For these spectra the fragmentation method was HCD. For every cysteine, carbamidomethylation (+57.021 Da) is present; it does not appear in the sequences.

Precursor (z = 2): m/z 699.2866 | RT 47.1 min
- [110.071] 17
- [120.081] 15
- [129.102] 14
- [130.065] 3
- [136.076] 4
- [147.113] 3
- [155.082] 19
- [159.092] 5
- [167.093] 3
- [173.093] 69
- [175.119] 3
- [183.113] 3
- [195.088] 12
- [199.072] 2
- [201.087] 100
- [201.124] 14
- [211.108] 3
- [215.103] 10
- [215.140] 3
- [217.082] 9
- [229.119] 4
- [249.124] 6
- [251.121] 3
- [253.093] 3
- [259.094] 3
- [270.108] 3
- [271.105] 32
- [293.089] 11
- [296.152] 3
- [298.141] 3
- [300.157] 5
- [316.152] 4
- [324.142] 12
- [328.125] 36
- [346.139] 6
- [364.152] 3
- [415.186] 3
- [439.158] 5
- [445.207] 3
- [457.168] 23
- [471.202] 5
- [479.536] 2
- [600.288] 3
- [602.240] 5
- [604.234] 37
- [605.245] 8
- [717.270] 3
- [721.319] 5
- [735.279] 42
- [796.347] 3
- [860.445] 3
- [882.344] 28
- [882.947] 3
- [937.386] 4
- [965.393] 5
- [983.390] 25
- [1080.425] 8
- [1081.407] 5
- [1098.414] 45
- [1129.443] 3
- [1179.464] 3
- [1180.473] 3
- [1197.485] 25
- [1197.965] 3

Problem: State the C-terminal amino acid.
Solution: Aspartate, D.

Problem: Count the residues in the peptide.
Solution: It has 12 residues.

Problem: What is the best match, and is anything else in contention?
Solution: AEVDTFMFEGHD [0.99]

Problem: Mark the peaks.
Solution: 110.071 (immonium H), 120.081 (immonium F), 167.093 (int(GH-CO)), 173.093 (a2), 195.088 (int(GH)), 199.072 (int(DT-H2O)), 201.087 (b2), 201.124 (int(EV-CO)), 211.108 (int(EV-H2O)), 215.103 (int(VD)), 217.082 (int(DT)), 229.119 (int(EV)), 249.124 (int(TF)), 253.093 (y2-H2O), 271.105 (y2), 298.141 (int(VDT-H2O)), 300.157 (b3), 316.152 (int(VDT)), 328.125 (y3), 346.139 (int(DTF-H2O)), 364.152 (int(DTF)), 415.186 (b4), 439.158 (y4-H2O), 457.168 (y4), 471.202 (int(FEGH)), 604.234 (y5), 717.270 (y6-H2O), 735.279 (y6), 882.344 (y7), 965.393 (y8-H2O), 983.390 (y8), 1080.425 (y9-H2O), 1098.414 (y9), 1179.464 (y10-H2O), 1180.473 (y10-H2O 13C), 1197.485 (y10)

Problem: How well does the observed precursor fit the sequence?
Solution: We calculate m/z 699.2875, so the error is -1.3 ppm.

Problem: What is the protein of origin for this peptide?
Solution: Cytochrome P450 4A11 (CYP4A11, Q02928), residues 313 to 324; the same sequence is also encoded elsewhere (other genes: 2).

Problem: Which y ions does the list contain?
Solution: y2, y3, y4, y5, y6, y7, y8, y9 and y10.